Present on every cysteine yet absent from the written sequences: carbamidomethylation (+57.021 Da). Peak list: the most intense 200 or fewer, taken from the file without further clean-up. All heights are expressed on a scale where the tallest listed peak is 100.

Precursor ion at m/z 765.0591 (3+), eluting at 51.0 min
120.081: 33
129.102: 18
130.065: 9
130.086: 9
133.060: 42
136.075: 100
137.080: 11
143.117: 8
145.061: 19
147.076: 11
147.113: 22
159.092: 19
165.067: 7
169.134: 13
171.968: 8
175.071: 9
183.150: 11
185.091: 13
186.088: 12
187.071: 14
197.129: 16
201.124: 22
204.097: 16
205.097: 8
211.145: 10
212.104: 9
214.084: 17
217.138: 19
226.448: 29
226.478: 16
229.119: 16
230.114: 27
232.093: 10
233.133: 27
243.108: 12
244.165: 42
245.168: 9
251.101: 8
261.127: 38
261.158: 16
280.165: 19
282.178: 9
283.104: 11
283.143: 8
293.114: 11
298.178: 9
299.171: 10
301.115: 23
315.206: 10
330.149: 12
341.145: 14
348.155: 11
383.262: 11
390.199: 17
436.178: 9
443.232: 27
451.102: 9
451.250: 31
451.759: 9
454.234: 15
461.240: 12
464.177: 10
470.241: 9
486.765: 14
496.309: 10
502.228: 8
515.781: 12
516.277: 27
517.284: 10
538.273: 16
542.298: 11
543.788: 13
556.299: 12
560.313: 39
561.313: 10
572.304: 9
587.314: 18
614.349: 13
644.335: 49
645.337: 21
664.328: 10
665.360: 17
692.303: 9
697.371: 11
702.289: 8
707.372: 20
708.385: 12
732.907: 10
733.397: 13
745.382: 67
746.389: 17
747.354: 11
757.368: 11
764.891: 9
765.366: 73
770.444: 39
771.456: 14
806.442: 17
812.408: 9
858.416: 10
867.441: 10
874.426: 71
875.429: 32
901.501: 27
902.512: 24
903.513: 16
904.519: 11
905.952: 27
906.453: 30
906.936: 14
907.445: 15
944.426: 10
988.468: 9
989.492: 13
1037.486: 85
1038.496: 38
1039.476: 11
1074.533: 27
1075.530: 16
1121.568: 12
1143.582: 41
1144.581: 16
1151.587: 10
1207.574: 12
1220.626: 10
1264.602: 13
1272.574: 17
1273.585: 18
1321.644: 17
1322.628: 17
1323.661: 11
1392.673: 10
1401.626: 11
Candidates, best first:
* M[Oxidation]LSIVPLMAGGGLYETGAGGSAPK: 0.99
PTMs: oxidation on M1; Calculated mass: 2292.1494 Da; Error: +2.6 ppm; Bond coverage: 19 of 23
Peak annotations: 129.102 [y1-H2O], 130.086 [y1-NH3], 136.075 [imm(Y)], 137.080 [imm(Y) isotope], 145.061 [int GS], 147.113 [y1], 183.150 [int PL-CO], 186.088 [int AGG], 197.129 [b2-CH4SO], 201.124 [int LS], 211.145 [int PL], 212.104 [int TGA-H2O], 230.114 [int TGA], 233.133 [a2], 243.108 [int AGGG], 244.165 [y2], 245.168 [y2 isotope], 261.127 [b2], 293.114 [int YE], 298.178 [y3-NH3], 315.206 [y3], 330.149 [b3-H2O], 348.155 [b3], 443.232 [b4-H2O], 461.240 [b4], 470.241 [int PLMAG], 496.309 [b5-CH4SO], 516.277 [y6], 517.284 [y6 isotope], 542.298 [b5-H2O], 560.313 [b5], 561.313 [b5 isotope], 587.314 [y7], 644.335 [y8], 645.337 [y8 isotope], 745.382 [y9], 746.389 [y9 isotope], 770.444 [b7], 858.416 [y19-H2O++], 867.441 [y19++], 874.426 [y10], 875.429 [y10 isotope], 901.501 [b8], 902.512 [b8 isotope], 903.513 [b8 2nd isotope], 904.519 [b8 3rd isotope], 1037.486 [y11], 1038.496 [y11 isotope], 1143.582 [b12], 1144.581 [b12 isotope], 1207.574 [y13], 1264.602 [y14], 1321.644 [y15], 1392.673 [y16]

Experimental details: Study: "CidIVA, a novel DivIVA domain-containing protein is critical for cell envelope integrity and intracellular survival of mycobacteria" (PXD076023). Recorded for this sample: organism: Mycobacterium smegmatis; material: cell lysate immunoprecipitate; treatment: anti-FLAG pull-down; time: 12 h growth. Protease used: trypsin. Acquisition: HCD on orbitrap.